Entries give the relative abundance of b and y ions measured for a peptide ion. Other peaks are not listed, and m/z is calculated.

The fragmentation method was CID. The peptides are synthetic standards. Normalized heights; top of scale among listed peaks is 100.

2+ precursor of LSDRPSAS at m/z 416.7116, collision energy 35
(177.087 4) (y(2))
(201.123 28) (b(2))
(316.150 4) (b(3))
(316.654 1) (y(6)++)
(328.672 2) (b(6)++)
(360.170 2) (y(7)++)
(361.172 22) (y(4))
(364.190 100) (b(7)++)
(472.251 23) (b(4))
(517.273 12) (y(5))
(569.304 1) (b(5))
(632.300 74) (y(6))
(656.336 10) (b(6))
(719.332 41) (y(7))
(727.373 40) (b(7))

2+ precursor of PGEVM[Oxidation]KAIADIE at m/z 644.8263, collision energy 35
(261.145 16) (y(2))
(284.124 9) (b(3))
(365.184 2) (b(7)++)
(376.171 2) (y(3))
(383.193 13) (b(4))
(421.726 5) (b(8)++)
(447.209 12) (y(4))
(453.734 5) (y(8)++)
(457.244 7) (b(9)++)
(503.268 2) (y(9)++)
(514.758 100) (b(10)++)
(530.228 23) (b(5))
(560.293 10) (y(5))
(567.789 4) (y(10)++)
(571.300 88) (b(11)++)
(596.300 11) (y(11)++)
(631.330 11) (y(6))
(658.323 8) (b(6))
(729.360 11) (b(7))
(759.425 14) (y(7))
(842.444 45) (b(8))
(906.460 8) (y(8))
(913.481 26) (b(9))
(1005.529 5) (y(9))
(1028.508 39) (b(10))
(1134.571 2) (y(10))
(1141.592 8) (b(11))
(1191.593 2) (y(11))

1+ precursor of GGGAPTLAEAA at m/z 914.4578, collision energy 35
(441.209 2) (b(6))
(474.256 1) (y(5))
(554.293 18) (b(7))
(625.330 26) (b(8))
(672.356 57) (y(7))
(743.393 2) (y(8))
(754.373 57) (b(9))
(800.415 5) (y(9))
(825.410 100) (b(10))
(857.436 1) (y(10))

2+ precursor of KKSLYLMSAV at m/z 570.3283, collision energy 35
(189.123 9) (y(2))
(257.197 5) (b(2))
(276.155 10) (y(3))
(344.229 4) (b(3))
(367.234 1) (b(6)++)
(407.196 12) (y(4))
(432.754 8) (b(7)++)
(457.313 13) (b(4))
(476.270 11) (b(8)++)
(511.789 100) (b(9)++)
(520.280 24) (y(5))
(620.377 27) (b(5))
(683.343 5) (y(6))
(733.461 39) (b(6))
(796.427 1) (y(7))
(864.501 52) (b(7))
(883.459 1) (y(8))
(951.533 24) (b(8))
(1011.554 8) (y(9))
(1022.570 14) (b(9))

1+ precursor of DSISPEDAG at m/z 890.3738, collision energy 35
(488.199 60) (y(5))
(500.235 5) (b(5))
(575.231 25) (y(6))
(629.278 6) (b(6))
(688.315 8) (y(7))
(744.305 24) (b(7))
(775.347 2) (y(8))
(815.342 100) (b(8))

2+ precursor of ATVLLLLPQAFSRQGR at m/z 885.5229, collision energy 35
(272.160 4) (b(3))
(360.199 10) (y(3))
(385.245 18) (b(4))
(475.252 2) (y(8)++)
(498.329 27) (b(5))
(516.300 10) (y(4))
(523.778 29) (y(9)++)
(580.320 20) (y(10)++)
(603.332 8) (y(5))
(611.413 25) (b(6))
(636.862 8) (y(11)++)
(693.404 18) (y(12)++)
(705.927 8) (b(13)++)
(724.497 14) (b(7))
(750.401 84) (y(6))
(769.956 8) (b(14)++)
(798.467 6) (b(15)++)
(799.480 22) (y(14)++)
(821.438 45) (y(7))
(850.004 22) (y(15)++)
(949.608 6) (b(9))
(1020.645 10) (b(10))
(1046.549 100) (y(9))
(1159.633 25) (y(10))
(1167.714 4) (b(11))
(1254.746 10) (b(12))
(1272.717 16) (y(11))
(1385.801 8) (y(12))
(1410.847 14) (b(13))
(1498.885 2) (y(13))
(1538.905 4) (b(14))
(1595.927 12) (b(15))
(1597.954 6) (y(14))

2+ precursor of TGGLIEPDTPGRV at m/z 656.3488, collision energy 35
(216.098 5) (b(3))
(329.182 16) (b(4))
(371.198 1) (y(7)++)
(428.262 26) (y(4))
(442.266 27) (b(5))
(529.309 10) (y(5))
(548.803 3) (y(10)++)
(571.309 41) (b(6))
(577.314 4) (y(11)++)
(597.809 14) (b(12)++)
(644.336 2) (y(6))
(741.389 100) (y(7))
(783.388 4) (b(8))
(870.432 68) (y(8))
(884.436 18) (b(9))
(983.516 29) (y(9))

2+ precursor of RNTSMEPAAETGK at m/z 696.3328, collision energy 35
(204.134 4) (y(2))
(271.151 2) (b(2))
(305.182 41) (y(3))
(372.199 1) (b(3))
(408.687 3) (b(7)++)
(434.225 11) (y(4))
(444.206 5) (b(8)++)
(459.231 2) (b(4))
(479.724 8) (b(9)++)
(505.262 14) (y(5))
(544.245 7) (b(10)++)
(561.261 1) (y(11)++)
(576.299 2) (y(6))
(590.271 16) (b(5))
(623.280 3) (b(12)++)
(673.352 87) (y(7))
(719.314 100) (b(6))
(802.394 7) (y(8))
(816.367 2) (b(7))
(887.404 22) (b(8))
(933.435 2) (y(9))
(958.441 36) (b(9))
(1020.467 4) (y(10))
(1087.484 64) (b(10))
(1121.514 2) (y(11))
(1188.531 21) (b(11))
(1235.557 7) (y(12))
(1245.553 11) (b(12))